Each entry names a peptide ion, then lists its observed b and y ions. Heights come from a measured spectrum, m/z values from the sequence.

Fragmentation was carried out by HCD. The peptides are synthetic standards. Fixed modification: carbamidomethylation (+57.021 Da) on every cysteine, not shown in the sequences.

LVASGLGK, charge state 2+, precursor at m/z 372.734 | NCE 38
147.113 617 y1
204.134 999 y2
213.160 147 b2
317.218 247 y3
374.240 222 y4
461.272 320 y5
532.309 549 y6
631.377 148 y7

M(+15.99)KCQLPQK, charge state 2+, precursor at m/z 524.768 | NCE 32
147.113 999 y1
275.171 160 y2
276.138 229 b2
372.224 831 y3
677.311 184 b5
773.397 563 y6
902.422 344 b7

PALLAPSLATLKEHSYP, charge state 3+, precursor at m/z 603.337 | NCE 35
116.071 606 y1
169.097 999 b2
279.134 198 y2
282.181 721 b3
395.265 225 b4
466.302 244 b5
503.225 59 y4
650.387 117 b7
671.854 36 y12^2
760.362 43 y6
974.494 78 y8
1045.531 55 y9
1342.700 52 y12

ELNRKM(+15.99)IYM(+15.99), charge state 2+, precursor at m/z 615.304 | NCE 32
166.053 999 y1
243.134 69 b2
321.190 22 b5^2
329.117 946 y2
394.708 108 b6^2
451.250 143 b7^2
513.278 118 b4
532.781 160 b8^2
550.783 67 y8^2
641.373 433 b5
788.408 207 b6
901.492 238 b7
987.475 56 y7
1064.556 157 b8

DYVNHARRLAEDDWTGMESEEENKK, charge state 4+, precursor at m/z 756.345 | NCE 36
147.113 166 y1
275.208 73 y2
279.098 44 b2
286.140 9 b7^3
324.172 13 y5^2
378.166 12 b3
389.251 113 y3
432.209 77 y7^2
480.904 9 b12^3
496.730 27 y8^2
506.757 29 b8^2
518.293 61 y4
519.246 33 b13^3
562.250 34 y9^2
581.273 32 b14^3
641.285 13 y11^2
647.336 129 y5
663.339 80 b11^2
720.853 350 b12^2
776.378 104 y6
778.366 999 b13^2
863.411 262 y7
871.406 154 b14^2
950.440 401 b16^2
992.453 140 y8
1012.507 21 b8
1015.961 92 b17^2
1123.494 21 y9
1180.515 60 y10